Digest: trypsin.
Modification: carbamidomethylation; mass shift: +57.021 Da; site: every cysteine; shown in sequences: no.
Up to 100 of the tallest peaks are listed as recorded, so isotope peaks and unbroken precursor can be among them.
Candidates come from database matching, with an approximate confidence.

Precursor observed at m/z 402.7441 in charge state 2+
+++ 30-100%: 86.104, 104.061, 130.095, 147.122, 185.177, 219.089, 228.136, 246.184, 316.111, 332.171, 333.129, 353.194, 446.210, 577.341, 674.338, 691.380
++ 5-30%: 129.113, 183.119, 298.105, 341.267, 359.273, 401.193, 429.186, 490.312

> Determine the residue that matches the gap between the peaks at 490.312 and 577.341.
The distance between the peaks is 87.029, which fits the residue mass of serine (S), 87.032.

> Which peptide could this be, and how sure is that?
LNSMLVK (confidence 0.99)

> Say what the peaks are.
NSM internal 333.129
b4 446.210
SML internal 332.171
b2 228.136
y5 577.341
y2 246.184
y6 691.380
y3 359.273
y4 490.312
b4-NH3 429.186

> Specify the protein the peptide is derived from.
UDP-3-O-acyl-N-acetylglucosamine deacetylase (lpxC, O25692, Helicobacter pylori), residues 261 to 267.

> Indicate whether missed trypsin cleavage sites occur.
Count: 0.

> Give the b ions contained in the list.
b2 and b4.